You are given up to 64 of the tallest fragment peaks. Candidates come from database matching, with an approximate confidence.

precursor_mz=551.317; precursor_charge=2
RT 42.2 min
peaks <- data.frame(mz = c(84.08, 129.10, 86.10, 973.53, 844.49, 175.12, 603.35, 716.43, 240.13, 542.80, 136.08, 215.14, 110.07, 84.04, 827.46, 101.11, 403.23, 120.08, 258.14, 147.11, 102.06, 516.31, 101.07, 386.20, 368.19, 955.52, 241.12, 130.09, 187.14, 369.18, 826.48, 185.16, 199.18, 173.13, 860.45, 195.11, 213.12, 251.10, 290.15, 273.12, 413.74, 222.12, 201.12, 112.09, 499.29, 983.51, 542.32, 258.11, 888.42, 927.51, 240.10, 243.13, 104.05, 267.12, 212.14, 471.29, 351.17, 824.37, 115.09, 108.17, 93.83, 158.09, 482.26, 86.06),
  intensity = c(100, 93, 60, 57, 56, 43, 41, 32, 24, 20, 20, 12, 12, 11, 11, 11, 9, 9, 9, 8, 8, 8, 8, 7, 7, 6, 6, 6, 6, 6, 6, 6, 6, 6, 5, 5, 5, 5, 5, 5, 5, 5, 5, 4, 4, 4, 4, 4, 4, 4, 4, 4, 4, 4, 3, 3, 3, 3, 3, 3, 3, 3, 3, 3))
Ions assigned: 84.04 is E-H2O immonium; 84.08 is K-NH3 immonium; 86.10 is L/I immonium; 101.07 is Q immonium; 101.11 is a1; 102.06 is E immonium; 112.09 is R-NH3 immonium; 158.09 is y1-NH3; 173.13 is int. LS-CO; 175.12 is y1; 201.12 is int. LS; 240.10 is int. EQ-H2O; 240.13 is b2-H2O; 241.12 is b2-NH3; 258.11 is int. EQ; 258.14 is b2; 273.12 is y2-NH3; 290.15 is y2; 368.19 is b3-H2O; 369.18 is b3-NH3; 386.20 is b3; 403.23 is y3; 413.74 is y7-H2O++; 471.29 is a4; 482.26 is b4-NH3; 499.29 is b4; 516.31 is y4; 542.80 is prec-NH3++; 603.35 is y5; 716.43 is y6; 826.48 is y7-H2O; 827.46 is y7-NH3; 844.49 is y7; 927.51 is b8; 955.52 is y8-H2O; 973.53 is y8
Peptide: KEQLSLLDR (secure)
Modified residues: none | Elemental formula: C47H84N14O16 | Share of listed intensity explained: 71% | Termini: one end was not made by the enzyme

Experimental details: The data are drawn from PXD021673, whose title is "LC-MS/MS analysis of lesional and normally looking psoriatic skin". This sample is of Homo sapiens origin. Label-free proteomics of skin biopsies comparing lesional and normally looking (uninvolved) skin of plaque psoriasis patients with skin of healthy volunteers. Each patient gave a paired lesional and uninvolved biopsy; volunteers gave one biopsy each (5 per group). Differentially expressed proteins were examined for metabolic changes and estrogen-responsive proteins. Sample details: material: healthy skin; clinical group: healthy volunteer. Digestion protease: trypsin. How were the spectra acquired? On Q Exactive, using HCD.